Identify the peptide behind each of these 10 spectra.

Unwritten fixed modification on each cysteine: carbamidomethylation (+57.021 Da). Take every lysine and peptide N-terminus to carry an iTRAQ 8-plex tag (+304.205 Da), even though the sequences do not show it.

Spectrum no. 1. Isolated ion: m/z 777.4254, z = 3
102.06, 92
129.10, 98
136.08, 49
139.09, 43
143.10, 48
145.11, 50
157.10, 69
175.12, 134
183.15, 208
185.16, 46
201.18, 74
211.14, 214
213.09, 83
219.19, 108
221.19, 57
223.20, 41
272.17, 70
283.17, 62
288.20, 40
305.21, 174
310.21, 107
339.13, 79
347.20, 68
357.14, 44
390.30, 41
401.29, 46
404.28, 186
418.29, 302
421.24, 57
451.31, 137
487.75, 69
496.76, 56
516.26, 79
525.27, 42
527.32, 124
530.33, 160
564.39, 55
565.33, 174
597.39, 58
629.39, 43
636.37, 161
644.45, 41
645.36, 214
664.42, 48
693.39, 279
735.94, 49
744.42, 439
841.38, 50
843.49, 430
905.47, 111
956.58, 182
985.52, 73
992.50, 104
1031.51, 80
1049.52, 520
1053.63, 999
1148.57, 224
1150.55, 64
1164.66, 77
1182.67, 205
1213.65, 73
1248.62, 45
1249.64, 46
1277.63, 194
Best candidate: IM[Oxidation]AGPDSGVEPLVVDEILR
Certainty: confident, 99%
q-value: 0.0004
Peak labels:
102.06, 92 = immonium E
129.10, 98 = GV-CO internal
136.08, 49 = ?
139.09, 43 = ?
143.10, 48 = ?
145.11, 50 = ?
157.10, 69 = GV internal
175.12, 134 = y1
183.15, 208 = PL-CO internal
185.16, 46 = ?
201.18, 74 = ?
211.14, 214 = PL internal
213.09, 83 = PD internal
219.19, 108 = ?
221.19, 57 = ?
223.20, 41 = ?
272.17, 70 = ?
283.17, 62 = ?
288.20, 40 = y2
305.21, 174 = ?
310.21, 107 = PLV internal
339.13, 79 = ?
347.20, 68 = ?
357.14, 44 = GPDS internal
390.30, 41 = a1
401.29, 46 = y3
404.28, 186 = ?
418.29, 302 = b1
421.24, 57 = ?
451.31, 137 = ?
487.75, 69 = ?
496.76, 56 = ?
516.26, 79 = ?
525.27, 42 = ?
527.32, 124 = y9++
530.33, 160 = y4
564.39, 55 = ?
565.33, 174 = b2
597.39, 58 = ?
629.39, 43 = b4-CH4SO
636.37, 161 = b3
644.45, 41 = ?
645.36, 214 = y5
664.42, 48 = ?
693.39, 279 = b4
735.94, 49 = ?
744.42, 439 = y6
841.38, 50 = ?
843.49, 430 = y7
905.47, 111 = b6
956.58, 182 = y8
985.52, 73 = b8-CH4SO
992.50, 104 = b7
1031.51, 80 = b8-H2O
1049.52, 520 = b8
1053.63, 999 = y9
1148.57, 224 = ?
1150.55, 64 = ?
1164.66, 77 = y10-H2O
1182.67, 205 = y10
1213.65, 73 = ?
1248.62, 45 = ?
1249.64, 46 = a10
1277.63, 194 = b10

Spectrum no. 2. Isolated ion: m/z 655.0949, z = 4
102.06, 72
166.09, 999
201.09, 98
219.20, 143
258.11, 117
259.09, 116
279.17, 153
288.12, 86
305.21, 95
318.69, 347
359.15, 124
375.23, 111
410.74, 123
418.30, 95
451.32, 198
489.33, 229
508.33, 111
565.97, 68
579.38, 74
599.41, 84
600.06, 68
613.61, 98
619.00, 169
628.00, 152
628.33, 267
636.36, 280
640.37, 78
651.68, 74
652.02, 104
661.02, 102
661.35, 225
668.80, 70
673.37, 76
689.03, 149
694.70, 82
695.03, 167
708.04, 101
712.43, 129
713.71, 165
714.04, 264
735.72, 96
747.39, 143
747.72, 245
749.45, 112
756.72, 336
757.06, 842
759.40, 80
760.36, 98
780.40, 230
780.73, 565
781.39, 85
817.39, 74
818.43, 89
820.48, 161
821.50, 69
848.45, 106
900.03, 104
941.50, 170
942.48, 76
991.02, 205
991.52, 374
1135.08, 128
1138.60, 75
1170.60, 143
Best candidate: LAM[Oxidation]LAIGGM[Oxidation]IHHNWVTGEALF
Certainty: confident, 99%
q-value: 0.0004
Peak labels:
102.06, 72 = immonium E
166.09, 999 = y1
201.09, 98 = ?
219.20, 143 = ?
258.11, 117 = GEA internal
259.09, 116 = ?
279.17, 153 = y2
288.12, 86 = TGE internal
305.21, 95 = ?
318.69, 347 = ?
359.15, 124 = TGEA internal
375.23, 111 = ?
410.74, 123 = ?
418.30, 95 = b1
451.32, 198 = ?
489.33, 229 = b2
508.33, 111 = ?
565.97, 68 = b13+++
579.38, 74 = ?
599.41, 84 = ?
600.06, 68 = ?
613.61, 98 = ?
619.00, 169 = ?
628.00, 152 = b14+++
628.33, 267 = b14+++ M+1
636.36, 280 = b3
640.37, 78 = ?
651.68, 74 = ?
652.02, 104 = ?
661.02, 102 = b15+++
661.35, 225 = b15+++ M+1
668.80, 70 = ?
673.37, 76 = ?
689.03, 149 = ?
694.70, 82 = b16+++
695.03, 167 = b16+++ M+1
708.04, 101 = ?
712.43, 129 = ?
713.71, 165 = b17+++
714.04, 264 = b17+++ M+1
735.72, 96 = ?
747.39, 143 = ?
747.72, 245 = ?
749.45, 112 = b4
756.72, 336 = b18+++
757.06, 842 = b18+++ M+1
759.40, 80 = ?
760.36, 98 = ?
780.40, 230 = b19+++
780.73, 565 = b19+++ M+1
781.39, 85 = ?
817.39, 74 = ?
818.43, 89 = ?
820.48, 161 = b5
821.50, 69 = ?
848.45, 106 = b13++
900.03, 104 = ?
941.50, 170 = b14++
942.48, 76 = ?
991.02, 205 = b15++
991.52, 374 = b15++ M+1
1135.08, 128 = ?
1138.60, 75 = ?
1170.60, 143 = ?

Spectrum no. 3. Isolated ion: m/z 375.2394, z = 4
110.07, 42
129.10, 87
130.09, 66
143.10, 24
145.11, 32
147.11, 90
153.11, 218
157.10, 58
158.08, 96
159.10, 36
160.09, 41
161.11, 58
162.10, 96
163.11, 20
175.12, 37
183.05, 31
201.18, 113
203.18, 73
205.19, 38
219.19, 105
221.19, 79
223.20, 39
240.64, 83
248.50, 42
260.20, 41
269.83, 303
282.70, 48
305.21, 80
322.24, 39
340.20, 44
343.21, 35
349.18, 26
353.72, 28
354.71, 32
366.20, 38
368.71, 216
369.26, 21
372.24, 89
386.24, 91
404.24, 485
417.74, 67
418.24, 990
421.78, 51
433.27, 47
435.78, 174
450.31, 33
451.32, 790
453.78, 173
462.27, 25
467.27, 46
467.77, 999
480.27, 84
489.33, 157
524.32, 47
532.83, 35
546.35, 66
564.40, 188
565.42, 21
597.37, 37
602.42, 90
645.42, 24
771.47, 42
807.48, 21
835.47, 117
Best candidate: RAM[Oxidation]GVVLK
Certainty: confident, 98%
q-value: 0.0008
Peak labels:
110.07, 42 = ?
129.10, 87 = GV-CO internal
130.09, 66 = ?
143.10, 24 = ?
145.11, 32 = ?
147.11, 90 = ?
153.11, 218 = ?
157.10, 58 = GV internal
158.08, 96 = ?
159.10, 36 = ?
160.09, 41 = ?
161.11, 58 = ?
162.10, 96 = ?
163.11, 20 = ?
175.12, 37 = ?
183.05, 31 = ?
201.18, 113 = ?
203.18, 73 = ?
205.19, 38 = ?
219.19, 105 = ?
221.19, 79 = ?
223.20, 39 = ?
240.64, 83 = ?
248.50, 42 = ?
260.20, 41 = ?
269.83, 303 = ?
282.70, 48 = y2++
305.21, 80 = whole tag
322.24, 39 = ?
340.20, 44 = b3++
343.21, 35 = ?
349.18, 26 = ?
353.72, 28 = ?
354.71, 32 = ?
366.20, 38 = ?
368.71, 216 = b4++
369.26, 21 = ?
372.24, 89 = ?
386.24, 91 = ?
404.24, 485 = ?
417.74, 67 = ?
418.24, 990 = b5++
421.78, 51 = ?
433.27, 47 = ?
435.78, 174 = ?
450.31, 33 = ?
451.32, 790 = y1
453.78, 173 = ?
462.27, 25 = ?
467.27, 46 = ?
467.77, 999 = b6++
480.27, 84 = ?
489.33, 157 = ?
524.32, 47 = b7++
532.83, 35 = ?
546.35, 66 = ?
564.40, 188 = y2
565.42, 21 = ?
597.37, 37 = ?
602.42, 90 = ?
645.42, 24 = ?
771.47, 42 = b5-CH4SO
807.48, 21 = a5
835.47, 117 = b5

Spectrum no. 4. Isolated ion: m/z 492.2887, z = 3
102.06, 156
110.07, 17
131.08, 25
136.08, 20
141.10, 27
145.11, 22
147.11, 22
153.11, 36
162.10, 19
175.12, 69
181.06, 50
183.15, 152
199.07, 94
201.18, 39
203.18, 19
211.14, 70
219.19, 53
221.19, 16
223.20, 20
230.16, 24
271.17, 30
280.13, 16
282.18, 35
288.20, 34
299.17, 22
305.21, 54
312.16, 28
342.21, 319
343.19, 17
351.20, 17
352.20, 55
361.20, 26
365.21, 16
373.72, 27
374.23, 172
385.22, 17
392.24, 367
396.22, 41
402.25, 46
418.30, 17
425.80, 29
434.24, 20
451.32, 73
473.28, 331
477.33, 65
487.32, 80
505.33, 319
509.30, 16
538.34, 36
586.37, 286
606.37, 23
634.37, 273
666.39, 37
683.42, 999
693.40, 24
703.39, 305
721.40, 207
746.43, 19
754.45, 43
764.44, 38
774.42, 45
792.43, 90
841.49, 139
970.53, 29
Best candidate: SIESAPLANIR
Certainty: confident, 99%
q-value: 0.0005
Peak labels:
102.06, 156 = immonium E
110.07, 17 = ?
131.08, 25 = ?
136.08, 20 = ?
141.10, 27 = ?
145.11, 22 = ?
147.11, 22 = ?
153.11, 36 = ?
162.10, 19 = ?
175.12, 69 = y1
181.06, 50 = ?
183.15, 152 = PL-CO internal
199.07, 94 = ?
201.18, 39 = ?
203.18, 19 = ?
211.14, 70 = PL internal
219.19, 53 = ?
221.19, 16 = ?
223.20, 20 = ?
230.16, 24 = ?
271.17, 30 = y2-NH3
280.13, 16 = ?
282.18, 35 = APL internal
288.20, 34 = y2
299.17, 22 = LAN internal
305.21, 54 = whole tag
312.16, 28 = ?
342.21, 319 = y6++
343.19, 17 = ?
351.20, 17 = ?
352.20, 55 = ?
361.20, 26 = ?
365.21, 16 = ?
373.72, 27 = ?
374.23, 172 = ?
385.22, 17 = y3-NH3
392.24, 367 = b1
396.22, 41 = PLAN internal
402.25, 46 = y3
418.30, 17 = ?
425.80, 29 = ?
434.24, 20 = ?
451.32, 73 = ?
473.28, 331 = y4
477.33, 65 = a2
487.32, 80 = b2-H2O
505.33, 319 = b2
509.30, 16 = ?
538.34, 36 = ?
586.37, 286 = y5
606.37, 23 = a3
634.37, 273 = b3
666.39, 37 = y6-NH3
683.42, 999 = y6
693.40, 24 = ?
703.39, 305 = b4-H2O
721.40, 207 = b4
746.43, 19 = ?
754.45, 43 = y7
764.44, 38 = a5
774.42, 45 = b5-H2O
792.43, 90 = b5
841.49, 139 = y8
970.53, 29 = y9

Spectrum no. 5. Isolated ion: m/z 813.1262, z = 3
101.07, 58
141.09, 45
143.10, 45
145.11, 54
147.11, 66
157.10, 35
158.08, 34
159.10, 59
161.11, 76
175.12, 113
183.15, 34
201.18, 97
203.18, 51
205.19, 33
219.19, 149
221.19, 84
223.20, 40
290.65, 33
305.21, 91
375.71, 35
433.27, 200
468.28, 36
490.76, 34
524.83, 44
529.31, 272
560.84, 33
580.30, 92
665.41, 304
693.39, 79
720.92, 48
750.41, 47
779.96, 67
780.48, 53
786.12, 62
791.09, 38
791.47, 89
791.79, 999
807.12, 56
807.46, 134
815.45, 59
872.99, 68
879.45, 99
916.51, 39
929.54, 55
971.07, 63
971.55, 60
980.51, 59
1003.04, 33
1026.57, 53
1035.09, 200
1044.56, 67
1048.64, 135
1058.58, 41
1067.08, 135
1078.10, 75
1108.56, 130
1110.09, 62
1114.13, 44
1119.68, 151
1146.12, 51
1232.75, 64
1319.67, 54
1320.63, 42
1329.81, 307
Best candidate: QM[Oxidation]LGETQPLASKPGSIR
Certainty: confident, 99%
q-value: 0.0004
Peak labels:
101.07, 58 = immonium Q
141.09, 45 = ?
143.10, 45 = ?
145.11, 54 = ?
147.11, 66 = ?
157.10, 35 = ?
158.08, 34 = ?
159.10, 59 = ?
161.11, 76 = ?
175.12, 113 = y1
183.15, 34 = ?
201.18, 97 = ?
203.18, 51 = ?
205.19, 33 = ?
219.19, 149 = ?
221.19, 84 = ?
223.20, 40 = ?
290.65, 33 = ?
305.21, 91 = ?
375.71, 35 = ?
433.27, 200 = b1
468.28, 36 = ?
490.76, 34 = ?
524.83, 44 = y7++
529.31, 272 = y5
560.84, 33 = ?
580.30, 92 = b2
665.41, 304 = y10++
693.39, 79 = b3
720.92, 48 = y11-NH3++
750.41, 47 = b4
779.96, 67 = y12++
780.48, 53 = ?
786.12, 62 = ?
791.09, 38 = ?
791.47, 89 = ?
791.79, 999 = parent-CH4SO+++
807.12, 56 = parent-H2O+++
807.46, 134 = parent-NH3+++
815.45, 59 = ?
872.99, 68 = y14++
879.45, 99 = b5
916.51, 39 = b6-CH4SO
929.54, 55 = y15++
971.07, 63 = ?
971.55, 60 = ?
980.51, 59 = b6
1003.04, 33 = y16++
1026.57, 53 = ?
1035.09, 200 = ?
1044.56, 67 = b7-CH4SO
1048.64, 135 = y7
1058.58, 41 = ?
1067.08, 135 = b15-NH3++
1078.10, 75 = ?
1108.56, 130 = b7
1110.09, 62 = ?
1114.13, 44 = ?
1119.68, 151 = y8
1146.12, 51 = ?
1232.75, 64 = y9
1319.67, 54 = ?
1320.63, 42 = ?
1329.81, 307 = y10

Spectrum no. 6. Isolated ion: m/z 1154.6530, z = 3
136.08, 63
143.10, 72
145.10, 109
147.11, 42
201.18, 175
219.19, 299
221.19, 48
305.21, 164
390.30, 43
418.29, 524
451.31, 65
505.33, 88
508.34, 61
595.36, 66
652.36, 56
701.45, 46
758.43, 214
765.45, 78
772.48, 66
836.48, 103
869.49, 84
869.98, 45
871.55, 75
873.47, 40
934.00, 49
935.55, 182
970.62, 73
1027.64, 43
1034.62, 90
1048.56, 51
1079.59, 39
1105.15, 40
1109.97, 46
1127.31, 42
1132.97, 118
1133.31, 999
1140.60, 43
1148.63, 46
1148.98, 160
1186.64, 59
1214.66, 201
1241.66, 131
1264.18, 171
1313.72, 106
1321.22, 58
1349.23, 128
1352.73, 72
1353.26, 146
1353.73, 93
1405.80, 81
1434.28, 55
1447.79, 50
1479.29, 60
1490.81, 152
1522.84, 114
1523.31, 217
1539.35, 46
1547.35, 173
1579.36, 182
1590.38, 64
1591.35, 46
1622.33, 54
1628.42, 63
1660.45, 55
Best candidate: ISM[Oxidation]LAVVGYLVQEAGVRLPGTIDYSGK as its M+1 isotope
Certainty: probable, 90%
Peak labels:
136.08, 63 = immonium Y
143.10, 72 = ?
145.10, 109 = ?
147.11, 42 = ?
201.18, 175 = ?
219.19, 299 = ?
221.19, 48 = ?
305.21, 164 = whole tag
390.30, 43 = a1
418.29, 524 = b1
451.31, 65 = y1
505.33, 88 = b2
508.34, 61 = y2
595.36, 66 = y3
652.36, 56 = b3
701.45, 46 = b4-CH4SO
758.43, 214 = y4
765.45, 78 = b4
772.48, 66 = b5-CH4SO
836.48, 103 = b5
869.49, 84 = y14++
869.98, 45 = ?
871.55, 75 = b6-CH4SO
873.47, 40 = y5
934.00, 49 = y15++
935.55, 182 = b6
970.62, 73 = b7-CH4SO
1027.64, 43 = b8-CH4SO
1034.62, 90 = b7
1048.56, 51 = ?
1079.59, 39 = ?
1105.15, 40 = ?
1109.97, 46 = ?
1127.31, 42 = ?
1132.97, 118 = ?
1133.31, 999 = ?
1140.60, 43 = ?
1148.63, 46 = parent-NH3+++
1148.98, 160 = parent-NH3+++ M+1
1186.64, 59 = ?
1214.66, 201 = ?
1241.66, 131 = y9
1264.18, 171 = ?
1313.72, 106 = ?
1321.22, 58 = ?
1349.23, 128 = ?
1352.73, 72 = ?
1353.26, 146 = ?
1353.73, 93 = ?
1405.80, 81 = ?
1434.28, 55 = ?
1447.79, 50 = ?
1479.29, 60 = ?
1490.81, 152 = ?
1522.84, 114 = ?
1523.31, 217 = ?
1539.35, 46 = ?
1547.35, 173 = ?
1579.36, 182 = ?
1590.38, 64 = ?
1591.35, 46 = ?
1622.33, 54 = ?
1628.42, 63 = ?
1660.45, 55 = ?

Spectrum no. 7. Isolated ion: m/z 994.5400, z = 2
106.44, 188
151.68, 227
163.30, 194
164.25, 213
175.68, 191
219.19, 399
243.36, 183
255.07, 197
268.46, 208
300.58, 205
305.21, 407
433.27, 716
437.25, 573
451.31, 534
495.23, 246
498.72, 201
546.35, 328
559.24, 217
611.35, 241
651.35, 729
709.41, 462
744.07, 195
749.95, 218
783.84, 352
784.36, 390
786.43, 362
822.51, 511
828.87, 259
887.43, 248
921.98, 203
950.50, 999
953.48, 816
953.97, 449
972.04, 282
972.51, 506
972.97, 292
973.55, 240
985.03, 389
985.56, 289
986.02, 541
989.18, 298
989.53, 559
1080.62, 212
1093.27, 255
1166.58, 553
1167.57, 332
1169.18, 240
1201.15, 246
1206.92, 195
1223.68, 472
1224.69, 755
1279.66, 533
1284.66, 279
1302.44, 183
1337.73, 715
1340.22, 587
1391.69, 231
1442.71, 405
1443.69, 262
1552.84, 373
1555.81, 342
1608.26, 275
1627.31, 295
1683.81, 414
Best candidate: QLYLGETIDVDYVR
Certainty: probable, 90%
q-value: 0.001
Peak labels:
106.44, 188 = ?
151.68, 227 = ?
163.30, 194 = ?
164.25, 213 = ?
175.68, 191 = ?
219.19, 399 = ?
243.36, 183 = ?
255.07, 197 = ?
268.46, 208 = ?
300.58, 205 = ?
305.21, 407 = whole tag
433.27, 716 = b1
437.25, 573 = y3
451.31, 534 = ?
495.23, 246 = ?
498.72, 201 = ?
546.35, 328 = b2
559.24, 217 = ?
611.35, 241 = ?
651.35, 729 = y5
709.41, 462 = b3
744.07, 195 = ?
749.95, 218 = ?
783.84, 352 = ?
784.36, 390 = ?
786.43, 362 = ?
822.51, 511 = b4
828.87, 259 = ?
887.43, 248 = ?
921.98, 203 = ?
950.50, 999 = ?
953.48, 816 = ?
953.97, 449 = ?
972.04, 282 = ?
972.51, 506 = ?
972.97, 292 = ?
973.55, 240 = ?
985.03, 389 = ?
985.56, 289 = ?
986.02, 541 = parent-NH3++
989.18, 298 = ?
989.53, 559 = ?
1080.62, 212 = ?
1093.27, 255 = ?
1166.58, 553 = y10
1167.57, 332 = ?
1169.18, 240 = ?
1201.15, 246 = ?
1206.92, 195 = ?
1223.68, 472 = ?
1224.69, 755 = ?
1279.66, 533 = y11
1284.66, 279 = ?
1302.44, 183 = ?
1337.73, 715 = b9
1340.22, 587 = ?
1391.69, 231 = ?
1442.71, 405 = y12
1443.69, 262 = ?
1552.84, 373 = ?
1555.81, 342 = y13
1608.26, 275 = ?
1627.31, 295 = ?
1683.81, 414 = ?

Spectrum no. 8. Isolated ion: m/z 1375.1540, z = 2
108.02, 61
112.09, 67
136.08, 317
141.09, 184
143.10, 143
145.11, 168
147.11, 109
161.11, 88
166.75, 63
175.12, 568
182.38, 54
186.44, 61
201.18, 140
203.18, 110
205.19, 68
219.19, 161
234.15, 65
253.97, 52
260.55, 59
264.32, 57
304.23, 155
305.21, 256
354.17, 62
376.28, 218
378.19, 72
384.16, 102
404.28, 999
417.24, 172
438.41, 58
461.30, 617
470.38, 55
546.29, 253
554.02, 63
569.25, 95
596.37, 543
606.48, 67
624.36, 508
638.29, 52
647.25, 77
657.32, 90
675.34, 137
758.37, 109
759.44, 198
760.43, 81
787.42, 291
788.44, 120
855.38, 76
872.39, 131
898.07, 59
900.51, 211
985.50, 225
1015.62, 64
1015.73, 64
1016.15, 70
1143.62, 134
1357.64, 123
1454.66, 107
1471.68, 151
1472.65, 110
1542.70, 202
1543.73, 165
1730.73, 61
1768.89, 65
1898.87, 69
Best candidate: VGYYLNEANGWELNM[Oxidation]EELER
Certainty: confident, 98%
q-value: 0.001
Peak labels:
108.02, 61 = ?
112.09, 67 = immonium R-NH3
136.08, 317 = immonium Y
141.09, 184 = ?
143.10, 143 = ?
145.11, 168 = ?
147.11, 109 = ?
161.11, 88 = ?
166.75, 63 = ?
175.12, 568 = y1
182.38, 54 = ?
186.44, 61 = ?
201.18, 140 = ?
203.18, 110 = ?
205.19, 68 = ?
219.19, 161 = ?
234.15, 65 = ?
253.97, 52 = ?
260.55, 59 = ?
264.32, 57 = ?
304.23, 155 = ?
305.21, 256 = whole tag
354.17, 62 = ?
376.28, 218 = a1
378.19, 72 = ?
384.16, 102 = GYY internal
404.28, 999 = b1
417.24, 172 = y3
438.41, 58 = ?
461.30, 617 = b2
470.38, 55 = ?
546.29, 253 = y4
554.02, 63 = ?
569.25, 95 = ?
596.37, 543 = a3
606.48, 67 = ?
624.36, 508 = b3
638.29, 52 = ?
647.25, 77 = ?
657.32, 90 = y5-H2O
675.34, 137 = y5
758.37, 109 = y6-CH4SO
759.44, 198 = ?
760.43, 81 = ?
787.42, 291 = b4
788.44, 120 = ?
855.38, 76 = ?
872.39, 131 = ?
898.07, 59 = ?
900.51, 211 = b5
985.50, 225 = ?
1015.62, 64 = ?
1015.73, 64 = ?
1016.15, 70 = ?
1143.62, 134 = b7
1357.64, 123 = y11-CH4SO
1454.66, 107 = ?
1471.68, 151 = y12-CH4SO
1472.65, 110 = ?
1542.70, 202 = ?
1543.73, 165 = ?
1730.73, 61 = ?
1768.89, 65 = ?
1898.87, 69 = y16-CH4SO

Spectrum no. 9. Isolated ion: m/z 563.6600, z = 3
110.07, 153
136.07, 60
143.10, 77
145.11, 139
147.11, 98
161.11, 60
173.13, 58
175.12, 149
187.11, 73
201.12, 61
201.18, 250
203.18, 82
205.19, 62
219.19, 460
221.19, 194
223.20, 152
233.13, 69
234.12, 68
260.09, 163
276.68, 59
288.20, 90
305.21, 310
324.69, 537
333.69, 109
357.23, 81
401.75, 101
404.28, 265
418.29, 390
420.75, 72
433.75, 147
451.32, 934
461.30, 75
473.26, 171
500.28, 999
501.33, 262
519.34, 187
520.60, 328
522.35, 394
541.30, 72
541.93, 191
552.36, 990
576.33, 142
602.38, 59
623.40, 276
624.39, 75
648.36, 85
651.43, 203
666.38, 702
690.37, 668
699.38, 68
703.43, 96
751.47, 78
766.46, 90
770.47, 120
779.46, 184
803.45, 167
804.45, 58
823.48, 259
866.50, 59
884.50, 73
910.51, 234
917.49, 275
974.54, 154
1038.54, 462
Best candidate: LTM[Oxidation]ISGDVTK
Certainty: confident, 99%
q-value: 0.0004
Peak labels:
110.07, 153 = ?
136.07, 60 = ?
143.10, 77 = ?
145.11, 139 = ?
147.11, 98 = ?
161.11, 60 = ?
173.13, 58 = ?
175.12, 149 = ?
187.11, 73 = ?
201.12, 61 = ?
201.18, 250 = ?
203.18, 82 = ?
205.19, 62 = ?
219.19, 460 = ?
221.19, 194 = ?
223.20, 152 = ?
233.13, 69 = ?
234.12, 68 = ?
260.09, 163 = SGD internal
276.68, 59 = y2++
288.20, 90 = ?
305.21, 310 = whole tag
324.69, 537 = ?
333.69, 109 = ?
357.23, 81 = ?
401.75, 101 = ?
404.28, 265 = ?
418.29, 390 = b1
420.75, 72 = ?
433.75, 147 = ?
451.32, 934 = y1
461.30, 75 = ?
473.26, 171 = ?
500.28, 999 = ?
501.33, 262 = b2-H2O
519.34, 187 = b2
520.60, 328 = ?
522.35, 394 = ?
541.30, 72 = ?
541.93, 191 = ?
552.36, 990 = y2
576.33, 142 = ?
602.38, 59 = b3-CH4SO
623.40, 276 = ?
624.39, 75 = ?
648.36, 85 = b3-H2O
651.43, 203 = y3
666.38, 702 = b3
690.37, 668 = ?
699.38, 68 = ?
703.43, 96 = ?
751.47, 78 = a4
766.46, 90 = y4
770.47, 120 = ?
779.46, 184 = b4
803.45, 167 = ?
804.45, 58 = ?
823.48, 259 = y5
866.50, 59 = b5
884.50, 73 = ?
910.51, 234 = y6
917.49, 275 = ?
974.54, 154 = b7-CH4SO
1038.54, 462 = b7

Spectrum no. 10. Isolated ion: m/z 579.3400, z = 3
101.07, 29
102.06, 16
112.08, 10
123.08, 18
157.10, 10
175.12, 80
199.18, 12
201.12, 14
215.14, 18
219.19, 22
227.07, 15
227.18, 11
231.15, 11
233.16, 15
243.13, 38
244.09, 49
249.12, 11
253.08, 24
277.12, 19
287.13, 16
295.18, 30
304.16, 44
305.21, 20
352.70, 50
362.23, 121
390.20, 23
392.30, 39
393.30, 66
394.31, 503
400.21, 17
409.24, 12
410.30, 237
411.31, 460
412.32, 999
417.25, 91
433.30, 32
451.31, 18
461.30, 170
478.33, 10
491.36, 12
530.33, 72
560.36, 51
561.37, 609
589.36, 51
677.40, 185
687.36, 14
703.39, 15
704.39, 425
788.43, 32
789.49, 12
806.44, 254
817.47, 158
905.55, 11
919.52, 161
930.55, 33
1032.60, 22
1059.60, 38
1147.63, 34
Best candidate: GVQDLLEFLLER
Certainty: probable, 90%
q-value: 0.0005
Peak labels:
101.07, 29 = immonium Q
102.06, 16 = immonium E
112.08, 10 = ?
123.08, 18 = ?
157.10, 10 = ?
175.12, 80 = y1
199.18, 12 = LL-CO internal
201.12, 14 = ?
215.14, 18 = LE-CO internal
219.19, 22 = ?
227.07, 15 = ?
227.18, 11 = LL internal
231.15, 11 = ?
233.16, 15 = ?
243.13, 38 = LE internal
244.09, 49 = QD internal
249.12, 11 = EF-CO internal
253.08, 24 = ?
277.12, 19 = EF internal
287.13, 16 = y2-NH3
295.18, 30 = ?
304.16, 44 = y2
305.21, 20 = whole tag
352.70, 50 = ?
362.23, 121 = b1
390.20, 23 = LEF internal
392.30, 39 = ?
393.30, 66 = ?
394.31, 503 = ?
400.21, 17 = ?
409.24, 12 = ?
410.30, 237 = ?
411.31, 460 = ?
412.32, 999 = ?
417.25, 91 = y3
433.30, 32 = a2
451.31, 18 = ?
461.30, 170 = b2
478.33, 10 = ?
491.36, 12 = ?
530.33, 72 = y4
560.36, 51 = ?
561.37, 609 = a3
589.36, 51 = b3
677.40, 185 = y5
687.36, 14 = b4-NH3
703.39, 15 = ?
704.39, 425 = b4
788.43, 32 = y6-H2O
789.49, 12 = ?
806.44, 254 = y6
817.47, 158 = b5
905.55, 11 = ?
919.52, 161 = y7
930.55, 33 = b6
1032.60, 22 = y8
1059.60, 38 = b7
1147.63, 34 = y9

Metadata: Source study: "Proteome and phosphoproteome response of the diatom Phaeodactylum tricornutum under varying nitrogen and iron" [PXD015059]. Sample source (organism): Phaeodactylum tricornutum. For digestion, trypsin was used. The instrument was LTQ Orbitrap Velos.